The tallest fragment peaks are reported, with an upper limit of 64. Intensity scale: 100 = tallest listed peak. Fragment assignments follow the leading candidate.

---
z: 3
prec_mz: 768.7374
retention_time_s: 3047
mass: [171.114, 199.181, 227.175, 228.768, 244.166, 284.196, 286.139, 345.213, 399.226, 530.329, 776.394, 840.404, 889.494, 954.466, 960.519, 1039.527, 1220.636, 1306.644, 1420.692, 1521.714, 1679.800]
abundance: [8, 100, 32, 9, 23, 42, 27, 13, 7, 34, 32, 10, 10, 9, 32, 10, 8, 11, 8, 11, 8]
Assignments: y2 +PK = 244.17 | y3 +T = 345.21 | y5 +GK = 530.33 | y7 +MD = 776.39 | y8 +I = 889.49 | y9 +A = 960.52 | y12 +SC[Carbamidomethyl]V = 1306.64 | y13 +N = 1420.69 | y14 +T = 1521.71 | y16 +GT = 1679.80 | y16++ = 840.40 | y18++ +DL = 954.47 | y20++ +GI = 1039.53 | b2 +II = 227.18 | b3 +G = 284.20 | a2 = 199.18 | int. IG = 171.11 | int. GID = 286.14 | int. IGID = 399.23
Peptide call: IIGIDLGTTNSC[Carbamidomethyl]VAIMDGKTPK
P(correct): 0.99
Lower-ranked matches: none in contention
Formula: C98H170N26O33S2 | Source protein: Chaperone protein DnaK (dnaK, P20442) | Position in protein: 4-25 | Species: Caulobacter vibrioides | Observed mass: 2303.190 Da | Stretches of unproven order: D5-L6, G7-T8, S11-V13, M16-D17, G18-K19, P21-K22

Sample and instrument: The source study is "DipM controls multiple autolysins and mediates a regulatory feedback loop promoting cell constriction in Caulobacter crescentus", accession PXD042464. The sample was prepared from Caulobacter vibrioides. Formaldehyde-crosslinked cells grown in M2G with xylose were lysed (French press, Triton X-100), anti-FLAG magnetic bead pull-down, on-bead trypsin digestion, C18 cleanup, LC-MS/MS on Q Exactive Plus. Conditions of this sample: strain: NA1000 derivative; material: cells; extract: anti-FLAG co-immunoprecipitation after formaldehyde crosslinking. Digestion protease: trypsin. Fragmentation: HCD; instrument: Q Exactive Plus.